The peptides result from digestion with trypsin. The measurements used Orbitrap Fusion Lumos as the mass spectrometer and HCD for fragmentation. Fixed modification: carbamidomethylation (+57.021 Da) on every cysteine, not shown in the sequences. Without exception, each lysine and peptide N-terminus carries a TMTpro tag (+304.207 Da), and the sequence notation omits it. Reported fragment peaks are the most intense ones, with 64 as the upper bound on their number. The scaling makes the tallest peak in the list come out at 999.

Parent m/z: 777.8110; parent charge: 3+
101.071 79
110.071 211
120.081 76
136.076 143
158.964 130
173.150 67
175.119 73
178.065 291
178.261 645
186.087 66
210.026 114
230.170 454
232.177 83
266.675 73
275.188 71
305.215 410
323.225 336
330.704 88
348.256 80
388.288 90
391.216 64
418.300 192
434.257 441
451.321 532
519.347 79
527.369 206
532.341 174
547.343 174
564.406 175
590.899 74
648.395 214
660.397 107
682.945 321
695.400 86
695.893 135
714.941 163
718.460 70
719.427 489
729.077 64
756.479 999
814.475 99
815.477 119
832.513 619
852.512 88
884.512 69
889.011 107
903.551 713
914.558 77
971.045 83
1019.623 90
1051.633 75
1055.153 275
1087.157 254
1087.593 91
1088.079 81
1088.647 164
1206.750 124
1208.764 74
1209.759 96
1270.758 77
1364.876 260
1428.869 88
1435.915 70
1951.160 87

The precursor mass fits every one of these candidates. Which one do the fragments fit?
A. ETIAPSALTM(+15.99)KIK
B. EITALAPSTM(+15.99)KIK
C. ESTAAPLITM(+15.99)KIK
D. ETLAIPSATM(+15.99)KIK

Which one? B, EITALAPSTM(+15.99)KIK. Count of matched b and y ions: 6 for A, 11 for B, 4 for C and 7 for D.

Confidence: 0.99
Assignments:
- y1, 451.32
- y2, 564.41
- y7, 1428.87
- y7++, 714.94
- b1, 434.26
- b2, 547.34
- b3, 648.40
- b4, 719.43
- b5, 832.51
- b6, 903.55
- b11++, 884.51
- y7-CH4SO, 1364.88
- y7-CH4SO++, 682.95
- y8-CH4SO, 1435.92
- a2, 519.35
- prec-CH4SO+++, 756.48
- whole tag, 305.22